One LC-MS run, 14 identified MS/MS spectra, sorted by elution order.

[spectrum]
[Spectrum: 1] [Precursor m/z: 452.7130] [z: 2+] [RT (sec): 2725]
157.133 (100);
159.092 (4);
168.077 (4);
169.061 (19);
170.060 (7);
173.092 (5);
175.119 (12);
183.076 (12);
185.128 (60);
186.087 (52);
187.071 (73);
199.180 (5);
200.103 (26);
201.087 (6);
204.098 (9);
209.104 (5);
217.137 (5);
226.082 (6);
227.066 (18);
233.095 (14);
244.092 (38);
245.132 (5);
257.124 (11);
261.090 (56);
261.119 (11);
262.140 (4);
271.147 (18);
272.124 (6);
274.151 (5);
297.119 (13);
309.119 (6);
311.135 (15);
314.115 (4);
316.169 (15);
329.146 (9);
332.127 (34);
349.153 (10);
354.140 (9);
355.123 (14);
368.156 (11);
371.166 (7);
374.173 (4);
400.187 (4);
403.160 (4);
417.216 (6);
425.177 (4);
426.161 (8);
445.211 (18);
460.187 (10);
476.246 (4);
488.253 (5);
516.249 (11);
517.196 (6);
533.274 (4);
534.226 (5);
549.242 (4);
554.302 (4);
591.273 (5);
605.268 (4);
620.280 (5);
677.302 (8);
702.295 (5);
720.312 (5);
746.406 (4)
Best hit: ALMEAQGQG (prob. 99%)
Peak labels: {"a2+": 157.133, "y2-NH3+": 187.071, "b2+": 185.128, "y2-H2O+": 186.087, "y3-NH3+": 244.092, "int(MEA)": 332.127, "b4+": 445.211, "int(EAQ-H2O)": 311.135, "b3+": 316.169, "b5+": 516.249, "int(AQG)": 257.124, "y3+": 261.119, "int(MEAQ)": 460.187, "y2+": 204.098, "int(EAQ)": 329.146, "y4-H2O+": 371.166, "a4+": 417.216, "a5+": 488.253, "int(LME)": 374.173, "int(MEA-H2O)": 314.115}

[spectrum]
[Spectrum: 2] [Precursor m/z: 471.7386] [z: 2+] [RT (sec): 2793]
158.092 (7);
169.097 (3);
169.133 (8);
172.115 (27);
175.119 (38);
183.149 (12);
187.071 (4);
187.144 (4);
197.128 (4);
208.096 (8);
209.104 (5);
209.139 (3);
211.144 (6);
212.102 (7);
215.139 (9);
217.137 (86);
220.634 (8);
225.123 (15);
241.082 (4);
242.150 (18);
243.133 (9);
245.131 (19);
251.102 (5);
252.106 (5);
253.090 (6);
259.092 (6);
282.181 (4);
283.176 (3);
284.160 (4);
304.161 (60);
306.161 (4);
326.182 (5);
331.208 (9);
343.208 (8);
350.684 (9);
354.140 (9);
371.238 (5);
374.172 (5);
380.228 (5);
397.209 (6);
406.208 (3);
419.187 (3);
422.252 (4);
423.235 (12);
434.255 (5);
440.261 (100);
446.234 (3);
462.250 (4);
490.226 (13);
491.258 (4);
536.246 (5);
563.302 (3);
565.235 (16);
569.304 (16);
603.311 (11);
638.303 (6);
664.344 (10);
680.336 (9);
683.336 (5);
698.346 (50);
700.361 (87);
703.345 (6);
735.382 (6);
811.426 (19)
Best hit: MLEEPPAR (prob. 99%)
Peak labels: {"y4+": 440.261, "a2+": 217.137, "y6+": 698.346, "y1+": 175.119, "y7+": 811.426, "b2+": 245.131, "y5+": 569.304, "int(LE-H2O)": 225.123, "y4-NH3+": 423.235, "int(LE-CO)": 215.139, "int(LE)": 243.133, "y6-H2O+": 680.336, "y3+": 343.208, "y4++": 220.634, "y1-NH3+": 158.092, "y7-H2O++": 397.209, "int(EE)": 259.092, "y3-NH3+": 326.182, "b3+": 374.172, "y4-H2O+": 422.252, "int(EE-H2O)": 241.082, "int(PA)": 169.097}
Another precursor seems to contribute: IQPLADER (2+, m/z 471.26): b2+ 242.150, y2+ 304.161, y3+ 419.187, y4+ 490.226, y5+ 603.311, y6+ 700.361

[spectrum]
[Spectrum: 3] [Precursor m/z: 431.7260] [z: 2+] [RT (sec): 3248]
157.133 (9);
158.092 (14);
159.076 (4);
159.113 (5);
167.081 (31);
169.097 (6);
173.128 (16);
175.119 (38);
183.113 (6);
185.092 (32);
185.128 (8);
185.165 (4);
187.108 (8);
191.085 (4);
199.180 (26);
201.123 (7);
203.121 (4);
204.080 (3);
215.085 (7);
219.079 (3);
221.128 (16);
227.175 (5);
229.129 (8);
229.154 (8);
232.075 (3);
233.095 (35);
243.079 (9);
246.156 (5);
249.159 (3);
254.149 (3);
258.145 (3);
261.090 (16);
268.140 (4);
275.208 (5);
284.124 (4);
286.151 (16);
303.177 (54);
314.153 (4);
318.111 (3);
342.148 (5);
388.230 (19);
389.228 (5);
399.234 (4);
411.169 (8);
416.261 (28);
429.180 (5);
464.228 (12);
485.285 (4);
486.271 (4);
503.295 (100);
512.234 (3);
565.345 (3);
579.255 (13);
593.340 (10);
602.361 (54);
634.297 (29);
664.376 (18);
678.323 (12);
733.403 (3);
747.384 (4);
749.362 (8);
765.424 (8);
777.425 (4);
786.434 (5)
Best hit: EMVSIGAR (prob. 99%)
Peak labels: {"y5+": 503.295, "y6+": 602.361, "y3+": 303.177, "y1+": 175.119, "a2+": 233.095, "y4+": 416.261, "int(SI-CO)": 173.128, "y3-NH3+": 286.151, "b2+": 261.090, "y1-NH3+": 158.092, "b2-H2O+": 243.079, "int(VS)": 187.108, "y2-NH3+": 229.129, "int(SI)": 201.123, "int(SI-H2O)": 183.113, "int(VS-H2O)": 169.097, "y2+": 246.156, "b4-H2O+": 429.180, "b3-H2O+": 342.148, "int(VS-CO)": 159.113, "y4-NH3+": 399.234, "y5-H2O+": 485.285, "y5-NH3+": 486.271, "y7+": 733.403, "int(SIG)": 258.145}

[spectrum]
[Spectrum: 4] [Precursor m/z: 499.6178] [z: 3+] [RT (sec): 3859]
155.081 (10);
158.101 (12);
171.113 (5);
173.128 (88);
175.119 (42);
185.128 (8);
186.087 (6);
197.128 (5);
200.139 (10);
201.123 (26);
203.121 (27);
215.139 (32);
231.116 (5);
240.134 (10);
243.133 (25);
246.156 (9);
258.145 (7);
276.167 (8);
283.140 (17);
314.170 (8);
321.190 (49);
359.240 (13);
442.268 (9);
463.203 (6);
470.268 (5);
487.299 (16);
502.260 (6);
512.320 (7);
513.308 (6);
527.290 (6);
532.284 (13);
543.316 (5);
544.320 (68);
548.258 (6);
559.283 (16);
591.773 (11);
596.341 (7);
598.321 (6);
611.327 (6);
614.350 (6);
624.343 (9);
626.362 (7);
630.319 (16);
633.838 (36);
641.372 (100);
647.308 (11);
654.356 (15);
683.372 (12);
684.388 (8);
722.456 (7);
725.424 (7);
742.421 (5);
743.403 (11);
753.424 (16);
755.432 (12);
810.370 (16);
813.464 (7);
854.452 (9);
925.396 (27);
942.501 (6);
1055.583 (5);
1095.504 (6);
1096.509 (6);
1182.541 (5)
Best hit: LEAKLEATPGQLAR (prob. 99%)
Peak labels: {"y6+": 641.372, "y5+": 544.320, "y6++": 321.190, "y1+": 175.119, "a2+": 215.139, "b2+": 243.133, "int(PGQ)": 283.140, "y4+": 487.299, "y3+": 359.240, "y13-H2O++": 683.372, "b7+": 755.432, "int(AK)": 200.139, "int(PG)": 155.081, "b4+": 442.268, "y6-NH3+": 624.343, "y2+": 246.156, "int(LA)": 185.128, "b6+": 684.388, "b3+": 314.170, "y8+": 813.464, "y9+": 942.501, "y5-NH3+": 527.290, "int(GQ)": 186.087, "y4-NH3+": 470.268, "y10+": 1055.583, "y7+": 742.421}
Another precursor seems to contribute: TVLSGIDYDNKDR (3+, m/z 499.25): b2+ 201.123, y4+ 532.284, y5+ 647.308, y6+ 810.370, y7+ 925.396, y9+ 1095.504, y10+ 1182.541

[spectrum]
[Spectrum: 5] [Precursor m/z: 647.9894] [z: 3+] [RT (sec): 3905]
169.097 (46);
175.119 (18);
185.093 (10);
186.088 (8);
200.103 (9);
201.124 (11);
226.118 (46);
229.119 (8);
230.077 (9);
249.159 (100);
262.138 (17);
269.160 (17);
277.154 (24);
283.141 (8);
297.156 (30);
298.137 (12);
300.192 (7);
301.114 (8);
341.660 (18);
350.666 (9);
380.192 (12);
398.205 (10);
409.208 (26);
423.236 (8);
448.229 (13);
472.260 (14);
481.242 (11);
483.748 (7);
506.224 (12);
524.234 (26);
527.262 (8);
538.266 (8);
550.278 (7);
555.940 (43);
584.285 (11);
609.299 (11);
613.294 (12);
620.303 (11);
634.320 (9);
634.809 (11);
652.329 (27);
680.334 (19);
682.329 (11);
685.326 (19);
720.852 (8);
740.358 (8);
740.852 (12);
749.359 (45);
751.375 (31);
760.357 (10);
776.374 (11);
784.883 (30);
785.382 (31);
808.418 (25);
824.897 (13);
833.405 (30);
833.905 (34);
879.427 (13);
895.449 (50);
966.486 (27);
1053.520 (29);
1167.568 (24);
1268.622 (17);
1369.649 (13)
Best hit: LYPAGATTNSASGVKDFDK (prob. 99%)
Peak labels: {"a2+": 249.159, "y8+": 895.449, "int(PA)": 169.097, "int(PAG)": 226.118, "y15++": 749.359, "y17+++": 555.940, "y17++ isotope": 833.905, "y16++ isotope": 785.382, "int(PAGA)": 297.156, "y17++": 833.405, "y16++": 784.883, "y10+": 1053.520, "y9+": 966.486, "y5+": 652.329, "y3+": 409.208, "y4+": 524.234, "y7+": 808.418, "y11+": 1167.568, "b2+": 277.154, "y13++": 685.326, "y2+": 262.138, "y12+": 1268.622, "y8++": 448.229, "y17-NH3++": 824.897, "y13+": 1369.649, "y4-H2O+": 506.224, "y15-NH3++": 740.852, "y16-NH3++": 776.374, "y12++": 634.809, "y11++": 584.285, "int(PAGAT)": 398.205, "int(AGA)": 200.103, "y5-H2O+": 634.320, "y14++": 720.852, "y10++": 527.262, "y15-H2O++": 740.358, "y9++": 483.748}

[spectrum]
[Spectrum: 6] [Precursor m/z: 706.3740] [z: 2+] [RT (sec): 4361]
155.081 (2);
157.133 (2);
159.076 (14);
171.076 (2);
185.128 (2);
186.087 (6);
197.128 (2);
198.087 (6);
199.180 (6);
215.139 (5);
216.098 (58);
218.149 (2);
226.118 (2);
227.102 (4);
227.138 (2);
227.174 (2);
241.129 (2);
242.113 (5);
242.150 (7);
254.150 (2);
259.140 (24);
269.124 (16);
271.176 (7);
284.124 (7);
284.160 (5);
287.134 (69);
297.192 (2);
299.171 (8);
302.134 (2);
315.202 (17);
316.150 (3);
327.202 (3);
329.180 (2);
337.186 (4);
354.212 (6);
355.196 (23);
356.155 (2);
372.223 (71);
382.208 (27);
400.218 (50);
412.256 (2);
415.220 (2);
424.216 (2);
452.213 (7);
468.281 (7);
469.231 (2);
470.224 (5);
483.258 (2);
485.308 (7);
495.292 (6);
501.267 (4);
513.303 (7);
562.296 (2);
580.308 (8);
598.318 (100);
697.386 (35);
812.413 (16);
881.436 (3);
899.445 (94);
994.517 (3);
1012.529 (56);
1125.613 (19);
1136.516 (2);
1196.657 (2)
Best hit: TGGALISDVPEGPAK (prob. 99%)
Peak labels: {"y6+": 598.318, "y9+": 899.445, "y4+": 372.223, "b4+": 287.134, "b3+": 216.098, "y10+": 1012.529, "b5+": 400.218, "y7+": 697.386, "b5-H2O+": 382.208, "a4+": 259.140, "y4-NH3+": 355.196, "y11+": 1125.613, "y3+": 315.202, "b4-H2O+": 269.124, "y8+": 812.413, "b2+": 159.076, "int(GGAL)": 299.171, "y6-H2O+": 580.308, "b6+": 513.303, "a6+": 485.308, "int(PEG)": 284.124, "int(PEGPA)": 452.213, "int(GAL)": 242.150, "b6-H2O+": 495.292, "y4-H2O+": 354.212, "b3-H2O+": 198.087, "int(LI-CO)": 199.180, "int(GGA)": 186.087, "y5+": 501.267, "int(PE)": 227.102, "int(ISD)": 316.150, "y10-H2O+": 994.517, "y9-H2O+": 881.436, "int(LI)": 227.174, "int(ISDV)": 415.220, "int(AL)": 185.128, "int(GP)": 155.081, "int(SDV)": 302.134, "int(GPA)": 226.118, "y5-H2O+": 483.258, "y3-H2O+": 297.192, "int(AL-CO)": 157.133, "y2+": 218.149, "int(VP)": 197.128, "y12+": 1196.657}

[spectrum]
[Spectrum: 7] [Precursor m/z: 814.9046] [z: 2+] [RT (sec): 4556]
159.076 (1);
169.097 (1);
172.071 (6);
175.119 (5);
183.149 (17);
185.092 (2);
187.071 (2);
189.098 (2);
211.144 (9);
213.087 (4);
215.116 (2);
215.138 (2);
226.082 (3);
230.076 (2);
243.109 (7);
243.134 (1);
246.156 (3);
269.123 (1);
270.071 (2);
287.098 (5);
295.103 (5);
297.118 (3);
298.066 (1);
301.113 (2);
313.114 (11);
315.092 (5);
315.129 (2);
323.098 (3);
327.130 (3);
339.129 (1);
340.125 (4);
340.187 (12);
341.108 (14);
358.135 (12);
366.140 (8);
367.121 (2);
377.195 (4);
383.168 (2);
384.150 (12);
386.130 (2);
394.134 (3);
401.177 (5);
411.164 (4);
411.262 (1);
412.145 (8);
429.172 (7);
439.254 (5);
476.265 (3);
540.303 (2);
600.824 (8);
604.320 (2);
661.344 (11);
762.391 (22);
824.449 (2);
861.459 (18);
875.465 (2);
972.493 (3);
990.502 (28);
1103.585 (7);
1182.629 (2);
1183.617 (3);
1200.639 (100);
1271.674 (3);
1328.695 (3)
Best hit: ADNGAPIEVTGQVMAR (prob. 99%)
Peak labels: {"y11+": 1200.639, "y9+": 990.502, "y7+": 762.391, "y8+": 861.459, "int(PI-CO)": 183.149, "b4-NH3+": 341.108, "int(PIE)": 340.187, "b4+": 358.135, "y6+": 661.344, "int(PI)": 211.144, "b5-NH3+": 412.145, "y11++": 600.824, "y10+": 1103.585, "int(NGA)": 243.109, "b5+": 429.172, "int(NG)": 172.071, "y1+": 175.119, "int(DNG)": 287.098, "a5+": 401.177, "int(PIEV)": 439.254, "y3+": 377.195, "b4-H2O+": 340.125, "b5-H2O+": 411.164, "y4+": 476.265, "y13+": 1328.695, "y9-H2O+": 972.493, "y11-NH3+": 1183.617, "y2+": 246.156, "y12+": 1271.674, "b2+": 187.071, "y11-H2O+": 1182.629, "int(PIEVT)": 540.303, "int(DN)": 230.076, "y5+": 604.320, "int(IE-CO)": 215.138, "b3+": 301.113, "a2+": 159.076, "int(IE)": 243.134, "int(AP)": 169.097}

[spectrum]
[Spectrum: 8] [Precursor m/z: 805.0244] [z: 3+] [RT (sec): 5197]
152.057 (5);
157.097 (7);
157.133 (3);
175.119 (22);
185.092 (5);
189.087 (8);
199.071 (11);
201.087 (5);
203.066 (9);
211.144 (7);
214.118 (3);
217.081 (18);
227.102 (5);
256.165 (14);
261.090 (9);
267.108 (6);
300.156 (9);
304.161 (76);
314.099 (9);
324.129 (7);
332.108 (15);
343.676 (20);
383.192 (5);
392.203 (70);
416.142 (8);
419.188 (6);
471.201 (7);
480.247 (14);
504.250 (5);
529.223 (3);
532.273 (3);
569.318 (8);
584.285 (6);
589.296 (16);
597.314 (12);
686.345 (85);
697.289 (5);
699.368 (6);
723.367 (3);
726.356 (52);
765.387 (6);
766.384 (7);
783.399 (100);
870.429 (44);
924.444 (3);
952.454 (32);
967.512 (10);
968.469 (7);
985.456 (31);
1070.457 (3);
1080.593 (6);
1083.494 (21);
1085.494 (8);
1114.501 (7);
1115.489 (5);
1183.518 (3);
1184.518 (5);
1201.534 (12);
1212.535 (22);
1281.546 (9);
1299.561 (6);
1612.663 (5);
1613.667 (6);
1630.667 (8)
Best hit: AALFGHEPEMESEDSPPGLDER (prob. 99%)
Peak labels: {"y7+": 783.399, "y6+": 686.345, "y2+": 304.161, "y7++": 392.203, "b7+": 726.356, "y8+": 870.429, "b9+": 952.454, "y9+": 985.456, "y1+": 175.119, "b11+": 1212.535, "b10+": 1083.494, "y6++": 343.676, "int(ES)": 217.081, "y5+": 589.296, "int(SED)": 332.108, "b3+": 256.165, "int(PPGLD)": 480.247, "y11+": 1201.534, "b6+": 597.314, "int(ES-H2O)": 199.071, "int(SED-H2O)": 314.099, "int(DS)": 203.066, "int(EM)": 261.090, "b12-H2O+": 1281.546, "a6+": 569.318, "int(ES-CO)": 189.087, "b15+": 1630.667, "int(FGHE)": 471.201, "y10+": 1114.501, "int(GHE)": 324.129, "int(SP-CO)": 157.097, "int(HE)": 267.108, "y3+": 419.188, "y7-H2O+": 765.387, "b15-H2O+ isotope": 1613.667, "b12+": 1299.561, "int(SP)": 185.092, "int(EP)": 227.102, "int(PGLD)": 383.192, "b15-H2O+": 1612.663, "y11-H2O+": 1183.518, "y4+": 532.273, "y19-H2O++": 1070.457}

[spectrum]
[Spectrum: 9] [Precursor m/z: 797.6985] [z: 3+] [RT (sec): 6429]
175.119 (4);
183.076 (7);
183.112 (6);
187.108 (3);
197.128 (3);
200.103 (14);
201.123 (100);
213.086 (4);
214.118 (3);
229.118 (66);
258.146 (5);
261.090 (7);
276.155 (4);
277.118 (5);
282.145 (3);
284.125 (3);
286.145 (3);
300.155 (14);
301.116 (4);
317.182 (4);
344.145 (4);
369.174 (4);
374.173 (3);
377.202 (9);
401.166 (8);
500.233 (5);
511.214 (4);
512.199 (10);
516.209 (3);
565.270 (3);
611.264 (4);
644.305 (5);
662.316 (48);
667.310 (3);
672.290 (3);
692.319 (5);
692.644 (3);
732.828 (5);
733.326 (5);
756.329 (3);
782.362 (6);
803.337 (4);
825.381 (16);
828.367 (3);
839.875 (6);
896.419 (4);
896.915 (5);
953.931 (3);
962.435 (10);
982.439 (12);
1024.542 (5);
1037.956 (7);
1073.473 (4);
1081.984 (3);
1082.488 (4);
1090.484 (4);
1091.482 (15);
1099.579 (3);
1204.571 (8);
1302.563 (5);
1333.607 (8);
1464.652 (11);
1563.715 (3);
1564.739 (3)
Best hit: DLAQGDLDVMEIEHYPGMTEK (prob. 99%)
Peak labels: {"a2+": 201.123, "b2+": 229.118, "y6+": 662.316, "y7+": 825.381, "y9+": 1091.482, "b3+": 300.155, "int(AQ)": 200.103, "y17++": 982.439, "y12+": 1464.652, "y8+": 962.435, "y3+": 377.202, "y10+": 1204.571, "y11+": 1333.607, "int(GDLD)": 401.166, "y18-NH3++": 1037.956, "int(ME)": 261.090, "y13++": 782.362, "y14++": 839.875, "y2-H2O+": 258.146, "y12++ isotope": 733.326, "y12++": 732.828, "y15++ isotope": 896.915, "y6-H2O+": 644.305, "int(DLD)": 344.145, "y2+": 276.155, "int(QGD)": 301.116, "y9-H2O+": 1073.473, "y19++ isotope": 1082.488, "y15++": 896.419, "y11++": 667.310, "int(MEI)": 374.173, "y5+": 565.270, "y13+": 1563.715, "b8+": 828.367, "int(PGMTE)": 516.209, "y19++": 1081.984, "y16++": 953.931, "b3-H2O+": 282.145}

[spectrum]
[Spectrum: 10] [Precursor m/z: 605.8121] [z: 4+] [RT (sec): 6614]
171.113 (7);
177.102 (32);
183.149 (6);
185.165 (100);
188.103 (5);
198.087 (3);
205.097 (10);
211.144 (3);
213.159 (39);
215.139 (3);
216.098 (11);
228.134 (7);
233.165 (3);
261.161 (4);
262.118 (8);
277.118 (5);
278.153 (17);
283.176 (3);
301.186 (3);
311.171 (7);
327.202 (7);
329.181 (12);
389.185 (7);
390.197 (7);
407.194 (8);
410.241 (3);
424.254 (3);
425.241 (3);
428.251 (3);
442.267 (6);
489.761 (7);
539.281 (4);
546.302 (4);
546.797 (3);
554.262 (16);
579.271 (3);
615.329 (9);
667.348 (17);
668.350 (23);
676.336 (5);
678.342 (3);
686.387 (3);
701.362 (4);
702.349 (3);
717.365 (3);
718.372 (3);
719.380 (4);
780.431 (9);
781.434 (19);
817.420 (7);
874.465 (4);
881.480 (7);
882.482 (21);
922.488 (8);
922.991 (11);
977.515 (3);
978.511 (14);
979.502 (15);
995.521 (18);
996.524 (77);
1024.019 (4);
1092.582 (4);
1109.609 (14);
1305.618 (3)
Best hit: GFGLSDPLSLKLEQMQHTGSFK (prob. 90%)
Peak labels: {"a2+": 177.102, "y16++ isotope": 922.991, "b2+": 205.097, "y16+++": 615.329, "y16++": 922.488, "b3+": 262.118, "y14++": 817.420, "y6+": 676.336, "y5+": 539.281, "y11+": 1305.618, "y12++": 717.365}
Another precursor seems to contribute: VLNTLLFEMK (2+, m/z 604.34): b2+ 213.159, y2+ 278.153, b3+ 327.202, y3+ 407.194, b4+ 428.251, y4+ 554.262, y5+ 667.348, y6+ 780.431, y7+ 881.480, y8+ 995.521

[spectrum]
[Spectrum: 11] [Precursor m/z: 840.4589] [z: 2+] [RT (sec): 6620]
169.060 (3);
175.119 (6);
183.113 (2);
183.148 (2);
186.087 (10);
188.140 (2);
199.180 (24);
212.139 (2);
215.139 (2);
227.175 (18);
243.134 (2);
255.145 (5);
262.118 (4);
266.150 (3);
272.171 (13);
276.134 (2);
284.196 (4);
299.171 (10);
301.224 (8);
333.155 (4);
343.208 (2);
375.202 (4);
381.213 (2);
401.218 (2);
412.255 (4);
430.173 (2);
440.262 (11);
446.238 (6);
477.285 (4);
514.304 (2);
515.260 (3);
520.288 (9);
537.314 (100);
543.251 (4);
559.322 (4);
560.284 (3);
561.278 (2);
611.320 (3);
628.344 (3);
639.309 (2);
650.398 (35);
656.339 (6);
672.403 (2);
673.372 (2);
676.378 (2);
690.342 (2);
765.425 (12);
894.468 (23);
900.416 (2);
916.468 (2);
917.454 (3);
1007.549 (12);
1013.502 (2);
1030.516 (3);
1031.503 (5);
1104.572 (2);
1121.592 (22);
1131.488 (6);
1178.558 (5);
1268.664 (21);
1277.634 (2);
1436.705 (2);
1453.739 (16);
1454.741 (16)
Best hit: ILGQFNLEDIPPAPR (prob. 99%)
Peak labels: {"y5+": 537.314, "y6+": 650.398, "a2+": 199.180, "y8+": 894.468, "y10+": 1121.592, "y11+": 1268.664, "b2+": 227.175, "y13+ isotope": 1454.741, "y13+": 1453.739, "y2+": 272.171, "y7+": 765.425, "y9+": 1007.549, "y4+": 440.262, "int(LGQ)": 299.171, "int(GQ)": 186.087, "y5-NH3+": 520.288, "y1+": 175.119, "int(LGQF)": 446.238, "b6-NH3+": 656.339, "y2-NH3+": 255.145, "b4+": 412.255, "b5+": 559.322, "int(FN)": 262.118, "int(GQF)": 333.155, "b3+": 284.196, "int(FNL)": 375.202, "b9+": 1030.516, "int(PPA)": 266.150, "b9-NH3+": 1013.502, "b6+": 673.372, "int(LE)": 243.134, "y3+": 343.208, "y13-NH3+": 1436.705, "y10-NH3+": 1104.572, "int(LE-CO)": 215.139, "int(QF)": 276.134}

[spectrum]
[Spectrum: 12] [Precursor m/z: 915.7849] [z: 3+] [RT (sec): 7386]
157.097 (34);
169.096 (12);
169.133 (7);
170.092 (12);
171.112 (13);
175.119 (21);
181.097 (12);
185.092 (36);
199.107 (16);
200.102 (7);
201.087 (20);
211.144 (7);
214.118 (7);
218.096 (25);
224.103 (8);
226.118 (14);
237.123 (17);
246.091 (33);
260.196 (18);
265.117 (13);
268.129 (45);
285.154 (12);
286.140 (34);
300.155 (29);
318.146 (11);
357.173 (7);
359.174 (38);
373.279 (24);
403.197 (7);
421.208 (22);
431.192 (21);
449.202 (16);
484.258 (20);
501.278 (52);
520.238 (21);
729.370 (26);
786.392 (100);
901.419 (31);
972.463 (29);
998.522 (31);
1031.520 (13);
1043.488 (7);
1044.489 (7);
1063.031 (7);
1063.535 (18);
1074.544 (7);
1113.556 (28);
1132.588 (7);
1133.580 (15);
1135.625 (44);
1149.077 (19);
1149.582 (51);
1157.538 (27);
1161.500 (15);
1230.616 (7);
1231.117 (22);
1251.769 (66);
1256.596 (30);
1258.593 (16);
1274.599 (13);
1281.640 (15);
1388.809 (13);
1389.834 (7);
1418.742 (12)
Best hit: SPTYATEGMC(+57.02)ATSHPLAAQVALDLLK (prob. 90%)
Peak labels: {"y12+": 1251.769, "b3-H2O+": 268.129, "b2+": 185.092, "b3+": 286.140, "a2+": 157.097, "y19++": 998.522, "int(ALD)": 300.155, "y21++": 1113.556, "y3+": 373.279, "a4+": 421.208, "b4-H2O+": 431.192, "b5+": 520.238, "y22++": 1149.077, "y2+": 260.196, "b4+": 449.202, "y13+": 1388.809, "y23++": 1230.616, "y20++": 1063.031}
Another precursor seems to contribute: NMITGAAQMDGAILVVNAADGPMPQTR (3+, m/z 914.78): y1+ 175.119, b2+ 246.091, b3+ 359.174, y4+ 501.278, y6+ 729.370, y7+ 786.392, y8+ 901.419, y10+ 1043.488, y11+ 1157.538, b12+ 1161.500, y12+ 1256.596

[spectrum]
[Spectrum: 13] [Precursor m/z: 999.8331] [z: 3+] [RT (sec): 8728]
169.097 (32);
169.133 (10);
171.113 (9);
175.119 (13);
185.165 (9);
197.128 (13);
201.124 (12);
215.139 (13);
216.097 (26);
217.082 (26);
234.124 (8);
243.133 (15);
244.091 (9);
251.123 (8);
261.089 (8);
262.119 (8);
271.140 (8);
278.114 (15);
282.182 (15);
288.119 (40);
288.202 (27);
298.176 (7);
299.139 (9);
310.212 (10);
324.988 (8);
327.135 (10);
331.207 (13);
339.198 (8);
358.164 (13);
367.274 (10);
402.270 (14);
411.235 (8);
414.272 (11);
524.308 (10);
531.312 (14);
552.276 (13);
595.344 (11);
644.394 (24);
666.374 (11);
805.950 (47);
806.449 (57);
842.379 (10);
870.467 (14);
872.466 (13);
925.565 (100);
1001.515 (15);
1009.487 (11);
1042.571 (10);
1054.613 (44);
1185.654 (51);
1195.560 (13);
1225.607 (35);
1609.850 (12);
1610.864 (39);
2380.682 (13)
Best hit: LEDQGIEGLGNVYYNFMEPALIEAALK (prob. 90%)
Peak labels: {"y9+": 925.565, "y11+": 1185.654, "y10+": 1054.613, "b12+": 1225.607, "y6+": 644.394, "int(PAL)": 282.182, "b2+": 243.133, "y5+": 531.312, "y4+": 402.270, "b3+": 358.164, "a2+": 215.139, "y14+": 1609.850, "int(PALIEA)": 595.344, "b8+": 842.379, "int(PALIE)": 524.308, "int(GNV)": 271.140}

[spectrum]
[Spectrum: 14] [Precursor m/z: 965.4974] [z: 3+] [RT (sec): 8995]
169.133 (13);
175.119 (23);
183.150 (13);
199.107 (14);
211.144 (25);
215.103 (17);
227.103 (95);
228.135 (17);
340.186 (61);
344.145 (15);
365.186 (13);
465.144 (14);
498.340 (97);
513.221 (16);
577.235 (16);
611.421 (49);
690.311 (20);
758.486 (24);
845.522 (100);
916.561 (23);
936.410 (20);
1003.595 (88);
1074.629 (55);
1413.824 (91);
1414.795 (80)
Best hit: M(+15.99)NSDILYTIVDEAPELASASFLPIIR (prob. 90%)
Peak labels: {"y7+": 845.522, "y4+": 498.340, "int(PE)": 227.103, "y13+": 1413.824, "y9+": 1003.595, "int(PEL)": 340.186, "y10+": 1074.629, "y5+": 611.421, "int(LP)": 211.144, "y6+": 758.486, "y8+": 916.561, "y1+": 175.119, "b6+": 690.311, "b8-H2O+": 936.410, "int(VD)": 215.103, "b5+": 577.235, "int(VDE)": 344.145, "int(PE-CO)": 199.107, "int(LP-CO)": 183.150}

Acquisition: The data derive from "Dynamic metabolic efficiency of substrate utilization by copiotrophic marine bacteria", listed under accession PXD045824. Species in the dataset: Alteromonas macleodii and Ruegeria pomeroyi DSS-3. Protein extracts, tryptic digest; trap and C18 Reprosil-Gold nanoLC column, 190 min formic acid/acetonitrile gradient; Orbitrap Fusion, orbitrap MS1 at 240000 resolution, data-dependent ion-trap MS/MS, label-free. Recorded for this sample: strain: DSS-3; material: cells; medium: acetate. Proteins were cut into peptides with trypsin. MS used: Orbitrap Fusion.